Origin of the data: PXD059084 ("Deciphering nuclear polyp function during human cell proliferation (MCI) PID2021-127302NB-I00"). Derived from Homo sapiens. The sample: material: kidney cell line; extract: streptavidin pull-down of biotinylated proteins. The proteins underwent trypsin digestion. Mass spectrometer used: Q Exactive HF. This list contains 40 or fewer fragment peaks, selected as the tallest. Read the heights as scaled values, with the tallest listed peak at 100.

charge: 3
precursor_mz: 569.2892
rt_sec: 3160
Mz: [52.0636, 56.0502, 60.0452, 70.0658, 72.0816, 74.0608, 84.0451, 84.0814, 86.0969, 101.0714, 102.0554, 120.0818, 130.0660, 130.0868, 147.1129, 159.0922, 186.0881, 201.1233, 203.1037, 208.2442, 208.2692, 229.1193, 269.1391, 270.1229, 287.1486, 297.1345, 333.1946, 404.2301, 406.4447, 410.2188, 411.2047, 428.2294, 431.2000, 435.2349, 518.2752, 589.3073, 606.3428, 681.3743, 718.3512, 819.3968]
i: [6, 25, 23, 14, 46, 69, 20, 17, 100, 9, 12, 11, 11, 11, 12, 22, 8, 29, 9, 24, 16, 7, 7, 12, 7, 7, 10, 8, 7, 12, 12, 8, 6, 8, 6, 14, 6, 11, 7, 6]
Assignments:
86.0969 imm L/I
74.0608 y1(2+)
60.0452 imm S
159.0922 imm W
84.0451 imm E-H2O
84.0814 imm K-NH3
589.3073 y5
147.1129 y1
410.2188 b3-H2O
102.0554 imm E
411.2047 b3-NH3
130.0868 y1-NH3
333.1946 y2
101.0714 a1
203.1037 int. TT
428.2294 b3
404.2301 y3
186.0881 int. AN
297.1345 b2-H2O
287.1486 a2
718.3512 y6
819.3968 y7
518.2752 y4
Peptide: QWLLTSGTTEANAWK
How sure: 99%
Not ruled out: none
Mods: none
Elemental formula: C77H116N20O24
Theoretical neutral mass: 1704.8471 Da
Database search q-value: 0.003
Protein: Streptavidin (P22629)
Position in protein: 131-145
Observed mass: 1704.846 Da